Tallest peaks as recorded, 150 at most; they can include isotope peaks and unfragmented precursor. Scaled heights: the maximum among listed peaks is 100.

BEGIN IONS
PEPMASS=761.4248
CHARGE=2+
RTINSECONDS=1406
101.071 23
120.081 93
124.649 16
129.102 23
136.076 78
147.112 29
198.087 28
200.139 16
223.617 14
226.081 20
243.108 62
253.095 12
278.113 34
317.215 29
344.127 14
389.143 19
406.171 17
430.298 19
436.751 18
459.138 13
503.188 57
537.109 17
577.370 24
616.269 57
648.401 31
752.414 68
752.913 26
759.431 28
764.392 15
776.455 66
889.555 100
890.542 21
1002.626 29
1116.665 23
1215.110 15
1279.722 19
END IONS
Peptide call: QNYNLIQAFLGIK
ID confidence: 0.99
Runners-up: none close
Mods: none; Calculated monoisotopic mass: 1520.8351 Da; Neutral mass: 1520.835 Da; Residues whose order the peaks leave open: Q1-N2, G11-I12
Explained peaks: {"147.11": "y1", "317.22": "y3", "430.30": "y4", "577.37": "y5", "648.40": "y6", "776.46": "y7", "889.56": "y8", "1002.63": "y9", "1116.67": "y10", "1279.72": "y11", "243.11": "b2", "406.17": "b3", "129.10": "y1-H2O", "759.43": "y7-NH3", "226.08": "b2-NH3", "389.14": "b3-NH3", "503.19": "b4-NH3", "616.27": "b5-NH3", "101.07": "a1", "752.41": "precursor-H2O^2", "278.11": "NY internal", "120.08": "F immonium", "136.08": "Y immonium", "752.91": "precursor-H2O^2 M+1"}

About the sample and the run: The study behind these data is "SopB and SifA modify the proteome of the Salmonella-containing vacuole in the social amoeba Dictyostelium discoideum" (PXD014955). Species listed for the study: Dictyostelium discoideum and Salmonella enterica subsp. enterica serovar Typhimurium str. 14028S. Experimental condition: fraction: gel slice 3. Digestion was done with trypsin. Mass spectrometer Q Exactive, fragmentation HCD.